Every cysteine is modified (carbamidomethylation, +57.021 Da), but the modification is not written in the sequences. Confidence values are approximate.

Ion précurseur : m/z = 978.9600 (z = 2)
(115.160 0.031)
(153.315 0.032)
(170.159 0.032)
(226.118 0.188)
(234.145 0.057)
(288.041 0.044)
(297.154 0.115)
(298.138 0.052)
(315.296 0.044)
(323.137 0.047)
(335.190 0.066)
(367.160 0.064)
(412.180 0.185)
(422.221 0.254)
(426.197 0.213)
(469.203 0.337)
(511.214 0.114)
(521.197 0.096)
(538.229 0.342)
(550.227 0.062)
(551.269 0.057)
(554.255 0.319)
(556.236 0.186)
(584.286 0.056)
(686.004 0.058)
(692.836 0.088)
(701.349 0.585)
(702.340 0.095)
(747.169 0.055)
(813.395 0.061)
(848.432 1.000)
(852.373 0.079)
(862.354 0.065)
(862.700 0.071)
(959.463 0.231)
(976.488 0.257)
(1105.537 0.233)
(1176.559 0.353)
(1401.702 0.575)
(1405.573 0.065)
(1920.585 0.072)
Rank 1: [Gln->pyro-Glu]-QSVNGSPQAEQPSLESTSK (99%)
Theoretical neutral mass: 1955.9072 Da | Mass error: -0.9 ppm | Share of listed intensity explained: 83% | Cleavages seen: 12 of 18 | Residues whose order the peaks leave open: Q1-V3, P7-Q8, P12-L14, S18-K19
Ion assignments:
226.118  internal-PQ
234.145  y2
297.154  internal-PQA
298.138  b3
335.190  y3
412.180  b4
422.221  y4
426.197  internal-PQAE
469.203  b5
538.229  b6-H2O
551.269  y5
554.255  internal-PQAEQ
556.236  b6
692.836  y13-NH3^2+
701.349  y13^2+
848.432  y8
852.373  b9
959.463  y9-NH3
976.488  y9
1105.537  y10
1176.559  y11
1401.702  y13

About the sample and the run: This sample is of Homo sapiens origin. Spectra were acquired by HCD fragmentation.